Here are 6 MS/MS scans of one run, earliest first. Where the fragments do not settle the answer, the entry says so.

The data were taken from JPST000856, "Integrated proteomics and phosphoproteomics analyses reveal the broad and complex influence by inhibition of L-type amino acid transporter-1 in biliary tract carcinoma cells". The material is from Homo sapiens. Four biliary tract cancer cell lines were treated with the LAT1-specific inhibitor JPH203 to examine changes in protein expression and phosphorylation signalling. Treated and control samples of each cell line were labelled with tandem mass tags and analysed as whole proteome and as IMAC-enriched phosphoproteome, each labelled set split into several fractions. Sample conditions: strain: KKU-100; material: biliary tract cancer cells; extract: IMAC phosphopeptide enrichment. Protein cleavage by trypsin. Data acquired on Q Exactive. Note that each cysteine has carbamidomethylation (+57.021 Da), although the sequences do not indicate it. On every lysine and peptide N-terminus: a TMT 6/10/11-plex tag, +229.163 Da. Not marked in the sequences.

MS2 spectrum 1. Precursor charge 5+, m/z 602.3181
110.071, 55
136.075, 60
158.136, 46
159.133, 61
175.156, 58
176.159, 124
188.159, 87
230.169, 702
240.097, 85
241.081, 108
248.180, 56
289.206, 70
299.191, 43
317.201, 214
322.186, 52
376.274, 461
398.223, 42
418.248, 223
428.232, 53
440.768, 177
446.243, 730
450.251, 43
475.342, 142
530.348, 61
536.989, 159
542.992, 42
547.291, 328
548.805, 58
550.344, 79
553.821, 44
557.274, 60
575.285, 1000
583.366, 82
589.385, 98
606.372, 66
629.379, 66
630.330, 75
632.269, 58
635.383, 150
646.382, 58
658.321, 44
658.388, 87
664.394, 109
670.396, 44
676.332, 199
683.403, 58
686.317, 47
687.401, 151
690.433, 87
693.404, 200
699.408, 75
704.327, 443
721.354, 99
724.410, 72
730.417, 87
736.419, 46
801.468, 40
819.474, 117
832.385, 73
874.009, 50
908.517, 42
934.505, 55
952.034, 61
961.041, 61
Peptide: SEEEQS[+79.9663]SSSVKKDETNVK
Estimated confidence: long shot
Competing matches: SEEEQSS[+79.9663]SSVKKDETNVK, long shot; SEEEQSSS[+79.9663]SVKKDETNVK, long shot; SEEEQSSSS[+79.9663]VKKDETNVK, long shot
Positional isomers that this scan does not fully resolve.
Marked peaks, assuming the first:
- y1 +K, 376.274
- y2 +V, 475.342
- y3 +N, 589.385
- y4 +T, 690.433
- y5 +E, 819.474
- y6 +D, 934.505
- y7^2+ +K, 646.382
- y8^3+ +K, 550.344
- y9^3+ +V, 583.366
- y12^3+ +SSS, 670.396
- b1 +S, 317.201
- b2 +E, 446.243
- b3 +E, 575.285
- b4 +E, 704.327
- b5 +Q, 832.385
- y5-H2O, 801.468
- b2-H2O, 428.232
- b3-H2O, 557.274
- b4-H2O, 686.317
- a1, 289.206
- a2, 418.248
- a3, 547.291
- a4, 676.332
- intact tag, 230.169

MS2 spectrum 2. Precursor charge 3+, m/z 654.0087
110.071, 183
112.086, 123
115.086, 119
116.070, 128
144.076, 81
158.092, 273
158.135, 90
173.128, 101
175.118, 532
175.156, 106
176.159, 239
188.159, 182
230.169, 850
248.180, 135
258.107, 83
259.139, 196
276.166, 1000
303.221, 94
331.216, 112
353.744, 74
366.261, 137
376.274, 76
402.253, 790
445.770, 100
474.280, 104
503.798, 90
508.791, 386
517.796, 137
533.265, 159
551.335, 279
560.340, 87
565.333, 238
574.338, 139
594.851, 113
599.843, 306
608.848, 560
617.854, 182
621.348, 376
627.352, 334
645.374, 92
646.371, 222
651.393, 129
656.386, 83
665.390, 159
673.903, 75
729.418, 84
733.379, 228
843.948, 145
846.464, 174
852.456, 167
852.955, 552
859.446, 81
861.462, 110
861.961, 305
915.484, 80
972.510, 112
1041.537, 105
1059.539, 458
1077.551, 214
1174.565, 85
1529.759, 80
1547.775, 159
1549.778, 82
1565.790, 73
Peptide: TKDSGS[+79.9663]ISLQETR
Estimated confidence: near certain
Backbone bonds with an ion: 9 of 12
Marked peaks:
- y1 +R, 175.118
- y2 +T, 276.166
- y4 +QE, 533.265
- y6 +SL, 733.379
- y7 +I, 846.464
- b1 +T, 331.216
- b3^2+ +KD, 402.253
- b4^2+ +S, 445.770
- b5^2+ +G, 474.280
- y1-NH3, 158.092
- y2-NH3, 259.139
- y8-H3PO4, 915.484
- y9-H3PO4, 972.510
- y10-H3PO4, 1059.539
- y11-H3PO4, 1174.565
- b6-H3PO4^2+, 508.791
- b7-H3PO4^2+, 565.333
- b8-H3PO4^2+, 608.848
- b9-H3PO4^2+, 665.390
- b10-H3PO4^2+, 729.418
- a1, 303.221
- precursor-H3PO4^3+, 621.348
- int QE, 258.107
- imm. R-NH3, 112.086
- intact tag, 230.169

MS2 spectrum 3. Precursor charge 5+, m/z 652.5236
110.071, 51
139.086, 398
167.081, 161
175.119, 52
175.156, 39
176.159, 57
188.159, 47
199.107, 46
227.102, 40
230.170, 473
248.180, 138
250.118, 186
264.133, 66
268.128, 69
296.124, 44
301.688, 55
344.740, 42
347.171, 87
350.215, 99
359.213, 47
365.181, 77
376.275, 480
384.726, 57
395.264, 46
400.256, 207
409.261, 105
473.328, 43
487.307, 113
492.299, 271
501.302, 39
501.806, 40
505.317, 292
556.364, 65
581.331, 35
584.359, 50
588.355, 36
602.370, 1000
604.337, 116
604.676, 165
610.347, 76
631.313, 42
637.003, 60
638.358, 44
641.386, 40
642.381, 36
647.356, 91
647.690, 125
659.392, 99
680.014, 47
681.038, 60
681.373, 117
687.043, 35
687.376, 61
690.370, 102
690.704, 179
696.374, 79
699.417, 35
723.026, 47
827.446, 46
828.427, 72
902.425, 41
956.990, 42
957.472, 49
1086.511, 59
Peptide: EKT[+79.9663]PSPKEEDEEPES[+79.9663]PPEK
Estimated confidence: toss-up
Competing matches: EKTPS[+79.9663]PKEEDEEPES[+79.9663]PPEK, long shot
Positional isomers that this scan does not fully resolve.
Marked peaks, assuming the first:
- y1 +K, 376.275
- y2 +E, 505.317
- y3 +P, 602.370
- y3^2+, 301.688
- y4 +P, 699.417
- y4^2+, 350.215
- b1 +E, 359.213
- b10^3+, 637.003
- b11^3+ +E, 680.014
- b12^3+ +E, 723.026
- y2-H2O, 487.307
- y3-H2O, 584.359
- y5-H3PO4^2+, 384.726
- b3-H3PO4^2+, 400.256
- b5-H3PO4^2+, 492.299
- int EP-CO, 199.107
- int EP, 227.102
- int PKEED, 828.427
- int PKEEDE, 957.472
- intact tag, 230.170

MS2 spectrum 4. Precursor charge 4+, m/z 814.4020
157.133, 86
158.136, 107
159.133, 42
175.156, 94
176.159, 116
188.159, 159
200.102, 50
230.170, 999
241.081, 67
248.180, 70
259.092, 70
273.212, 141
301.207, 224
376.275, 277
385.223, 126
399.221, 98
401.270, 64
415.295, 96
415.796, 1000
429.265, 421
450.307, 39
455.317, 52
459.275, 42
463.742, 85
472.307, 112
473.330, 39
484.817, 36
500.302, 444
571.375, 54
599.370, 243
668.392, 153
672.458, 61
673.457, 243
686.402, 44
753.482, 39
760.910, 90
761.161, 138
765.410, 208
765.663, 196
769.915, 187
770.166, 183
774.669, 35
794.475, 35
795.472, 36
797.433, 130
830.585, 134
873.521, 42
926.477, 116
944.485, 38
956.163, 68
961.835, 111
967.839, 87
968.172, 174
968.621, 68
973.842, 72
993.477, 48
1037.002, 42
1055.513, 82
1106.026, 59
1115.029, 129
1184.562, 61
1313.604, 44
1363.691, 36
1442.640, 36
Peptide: AQAVS[+79.9663]EEEEEEEGKSSS[+79.9663]PKK
Estimated confidence: very likely
Backbone bonds with an ion: 6 of 19
Marked peaks:
- y1 +K, 376.275
- y3 +PK, 830.585
- y3^2+, 415.796
- b1 +A, 301.207
- b2 +Q, 429.265
- b3 +A, 500.302
- b4 +V, 599.370
- y4-H3PO4^2+, 450.307
- y10-H3PO4^2+, 873.521
- b5-H3PO4, 668.392
- b6-H3PO4, 797.433
- b7-H3PO4, 926.477
- b8-H3PO4, 1055.513
- b9-H3PO4, 1184.562
- b10-H3PO4, 1313.604
- b11-H3PO4, 1442.640
- b15-H3PO4^2+, 1037.002
- a1, 273.212
- a2, 401.270
- a3, 472.307
- a4, 571.375
- int QA, 200.102
- int EE-H2O, 241.081
- int EE, 259.092
- int PK, 455.317
- intact tag, 230.170

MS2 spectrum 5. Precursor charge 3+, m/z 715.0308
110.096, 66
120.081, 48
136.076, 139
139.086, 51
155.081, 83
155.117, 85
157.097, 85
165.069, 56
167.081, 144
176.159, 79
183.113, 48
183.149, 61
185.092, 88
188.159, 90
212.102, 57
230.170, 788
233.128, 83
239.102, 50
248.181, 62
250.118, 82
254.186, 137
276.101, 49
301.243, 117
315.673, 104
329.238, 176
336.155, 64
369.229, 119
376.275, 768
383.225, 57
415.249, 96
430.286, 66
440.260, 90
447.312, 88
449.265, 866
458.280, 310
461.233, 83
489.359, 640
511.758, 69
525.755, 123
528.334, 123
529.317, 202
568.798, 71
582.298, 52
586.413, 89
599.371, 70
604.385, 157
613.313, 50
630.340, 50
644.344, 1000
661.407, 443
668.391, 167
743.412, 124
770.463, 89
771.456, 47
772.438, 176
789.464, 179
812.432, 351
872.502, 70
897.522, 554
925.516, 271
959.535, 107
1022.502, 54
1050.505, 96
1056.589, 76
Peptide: VEADVS[+79.9663]LPSM[+15.9949]QGDLK
Estimated confidence: very likely
Backbone bonds with an ion: 10 of 14
Marked peaks:
- y1 +K, 376.275
- y2 +L, 489.359
- y3 +D, 604.385
- y4 +G, 661.407
- y5 +Q, 789.464
- b1 +V, 329.238
- b2 +E, 458.280
- b3 +A, 529.317
- b4 +D, 644.344
- b5 +V, 743.412
- y5-H2O, 771.456
- y5-NH3, 772.438
- y6-CH4SO, 872.502
- y7-CH4SO, 959.535
- y8-CH4SO, 1056.589
- b6-H3PO4, 812.432
- b7-H3PO4, 925.516
- a1, 301.243
- a2, 430.286
- int PS-CO, 157.097
- int PS-H2O, 167.081
- int PS, 185.092
- int M[+15.9949]Q, 276.101
- intact tag, 230.170

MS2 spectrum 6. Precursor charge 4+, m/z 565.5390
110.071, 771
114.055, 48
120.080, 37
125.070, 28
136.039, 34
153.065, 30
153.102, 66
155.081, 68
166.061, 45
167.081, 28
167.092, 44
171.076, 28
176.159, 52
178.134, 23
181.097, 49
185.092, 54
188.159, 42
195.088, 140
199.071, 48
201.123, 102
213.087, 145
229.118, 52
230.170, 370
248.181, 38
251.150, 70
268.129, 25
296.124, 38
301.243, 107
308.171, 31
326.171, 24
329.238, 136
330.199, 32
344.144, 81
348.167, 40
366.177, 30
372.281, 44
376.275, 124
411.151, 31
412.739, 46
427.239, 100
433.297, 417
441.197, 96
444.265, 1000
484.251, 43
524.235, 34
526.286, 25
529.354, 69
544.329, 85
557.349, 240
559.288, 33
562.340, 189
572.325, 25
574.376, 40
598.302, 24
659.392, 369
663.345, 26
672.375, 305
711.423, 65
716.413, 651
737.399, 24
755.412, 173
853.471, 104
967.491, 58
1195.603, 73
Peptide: VDIDT[+79.9663]PDIDIHGPEGK
Estimated confidence: near certain
Backbone bonds with an ion: 10 of 15
Marked peaks:
- y1 +K, 376.275
- y2 +G, 433.297
- y3 +E, 562.340
- y4 +P, 659.392
- y4^2+, 330.199
- y5 +G, 716.413
- y6 +H, 853.471
- y6^2+, 427.239
- b1 +V, 329.238
- b2 +D, 444.265
- b3 +I, 557.349
- b4 +D, 672.375
- y3-H2O, 544.329
- b5-H3PO4, 755.412
- b7-H3PO4, 967.491
- b9-H3PO4, 1195.603
- a1, 301.243
- a3, 529.354
- int GP, 155.081
- int HG-CO, 167.092
- int PD-CO, 185.092
- int HG, 195.088
- int DI-CO, 201.123
- int PD, 213.087
- int DI, 229.118
- int IH, 251.150
- int IHG, 308.171
- int PDI, 326.171
- int DID, 344.144
- int DIH, 366.177
- int PDID, 441.197
- imm. H, 110.071
- intact tag, 230.170